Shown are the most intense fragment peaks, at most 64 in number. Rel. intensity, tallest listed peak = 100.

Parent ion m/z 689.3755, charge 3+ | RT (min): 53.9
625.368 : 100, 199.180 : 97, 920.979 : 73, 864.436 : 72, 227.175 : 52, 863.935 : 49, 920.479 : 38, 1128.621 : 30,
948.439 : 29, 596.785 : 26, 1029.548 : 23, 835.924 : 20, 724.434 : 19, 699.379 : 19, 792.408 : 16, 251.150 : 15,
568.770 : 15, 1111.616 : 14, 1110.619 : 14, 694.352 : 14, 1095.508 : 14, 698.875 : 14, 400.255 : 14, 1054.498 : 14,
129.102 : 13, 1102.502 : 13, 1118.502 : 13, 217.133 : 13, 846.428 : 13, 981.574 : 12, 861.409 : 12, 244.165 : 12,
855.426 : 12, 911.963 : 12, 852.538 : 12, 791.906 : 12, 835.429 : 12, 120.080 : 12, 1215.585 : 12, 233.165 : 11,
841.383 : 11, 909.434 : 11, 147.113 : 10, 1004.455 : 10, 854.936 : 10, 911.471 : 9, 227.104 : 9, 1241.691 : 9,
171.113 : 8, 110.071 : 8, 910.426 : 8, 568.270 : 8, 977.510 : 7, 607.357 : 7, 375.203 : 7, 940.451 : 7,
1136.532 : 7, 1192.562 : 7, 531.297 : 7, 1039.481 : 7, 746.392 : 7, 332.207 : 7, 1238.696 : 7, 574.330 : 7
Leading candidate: LLLGSGEGTQEEKVPGAGPVK (confident, 99%)
Modifications: none
Monoisotopic mass: 2065.1055 Da
Share of listed intensity explained: 63%
From protein: Uncharacterized protein (TGME49_232800, S8EZP4)
Residues: 1390-1410
Species: Toxoplasma gondii
Order taken from the database: G6-E7, G8-T9, P15-A17, G18-V20
Peak annotations:
ion	m/z
y1-H2O	129.102
y1	147.113
int(LG)	171.113
a2	199.180
b2	227.175
y4	400.255
y7	625.368
y14^2	698.875
y14^2+i	699.379
y8	724.434
y16^2	791.906
y16^2+i	792.408
y17^2	835.429
y17^2+i	835.924
y9	852.538
y18-H2O^2	854.936
y18-NH3^2	855.426
y18^2	863.935
y18^2+i	864.436
y19-H2O^2	911.471
y19-NH3^2	911.963
y19^2	920.479
y19^2+i	920.979
y10	981.574
y11	1110.619
y11+i	1111.616
y12	1238.696
Apparently also in the isolation window: ADPFSDGDLGAASR/2 at m/z 689.82, with y6 574.330, y9 861.409, y10 948.439, y11 1095.508, y12 1192.562

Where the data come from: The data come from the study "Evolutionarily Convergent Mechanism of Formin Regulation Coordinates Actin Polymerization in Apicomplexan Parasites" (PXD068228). Origin (species): Toxoplasma gondii ME49. Sample details: strain: ME49; extract: in-gel tryptic digest. The peptides result from digestion with trypsin. Measured on Orbitrap Eclipse.